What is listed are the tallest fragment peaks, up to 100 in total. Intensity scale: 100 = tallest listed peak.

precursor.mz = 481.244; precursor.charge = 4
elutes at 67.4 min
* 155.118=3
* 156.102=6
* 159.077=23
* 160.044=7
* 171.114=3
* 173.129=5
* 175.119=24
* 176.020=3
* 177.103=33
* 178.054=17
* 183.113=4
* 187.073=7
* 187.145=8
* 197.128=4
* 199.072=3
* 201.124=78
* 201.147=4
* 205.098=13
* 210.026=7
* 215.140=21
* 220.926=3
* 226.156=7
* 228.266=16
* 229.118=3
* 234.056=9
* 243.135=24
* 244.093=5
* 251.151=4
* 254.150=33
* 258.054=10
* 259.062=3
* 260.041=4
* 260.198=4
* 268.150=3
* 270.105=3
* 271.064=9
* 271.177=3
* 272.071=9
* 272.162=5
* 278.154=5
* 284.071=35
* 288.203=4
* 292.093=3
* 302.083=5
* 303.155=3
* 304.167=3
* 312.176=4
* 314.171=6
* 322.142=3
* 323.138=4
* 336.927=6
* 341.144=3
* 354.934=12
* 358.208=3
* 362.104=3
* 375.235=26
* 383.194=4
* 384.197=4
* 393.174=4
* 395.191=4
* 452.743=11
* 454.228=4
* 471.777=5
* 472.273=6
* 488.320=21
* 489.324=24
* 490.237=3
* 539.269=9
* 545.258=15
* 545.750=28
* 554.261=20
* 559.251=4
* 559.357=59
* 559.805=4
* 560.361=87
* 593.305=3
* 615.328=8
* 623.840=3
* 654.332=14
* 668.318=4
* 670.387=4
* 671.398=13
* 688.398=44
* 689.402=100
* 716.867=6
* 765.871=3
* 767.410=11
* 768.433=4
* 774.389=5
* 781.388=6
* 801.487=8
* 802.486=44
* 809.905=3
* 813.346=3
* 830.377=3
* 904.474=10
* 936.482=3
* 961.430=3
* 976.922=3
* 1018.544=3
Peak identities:
175.119 → y1
177.103 → a2
205.098 → b2
304.167 → b3
312.176 → y2
452.743 → y8++
490.237 → b5
559.805 → y10++
615.328 → y11-NH3++
623.840 → y11++
654.332 → y6
716.867 → y13++
765.871 → y14-NH3++
767.410 → y7
774.389 → y14++
809.905 → y15++
904.474 → y8
Proposed peptide: GFVADGEQTLHLGDAVHR
Confidence in the match: fairly confident
Lower-ranked matches: n/a
Molecular formula: C83H128N26O27
Calculated mass: 1920.9442 Da
Matched intensity: 13%
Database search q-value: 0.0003
Neutral mass: 1920.947 Da
Order not shown by the fragments: G1-F2, G6-E7, T9-L10, G13-V16
Probably co-isolated: GTLEALSIR (2+, m/z 480.28): b2 159.077, b3 272.162, y2 288.203, y3 375.235, y4 488.320, y5 559.357, y6 688.398, y7 801.487

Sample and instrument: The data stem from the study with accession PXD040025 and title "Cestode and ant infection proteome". The sample was taken from Temnothorax nylanderi. Haemolymph in ammonium bicarbonate, reduced (DTT), alkylated (iodoacetamide), LysC/trypsin digested, C18 StageTip; nanoLC 50 cm C18, 90 min gradient, Orbitrap Exploris 480 Top20 DDA with HCD. Enzymatic digestion was performed using trypsin. MS2 fragmentation method: HCD.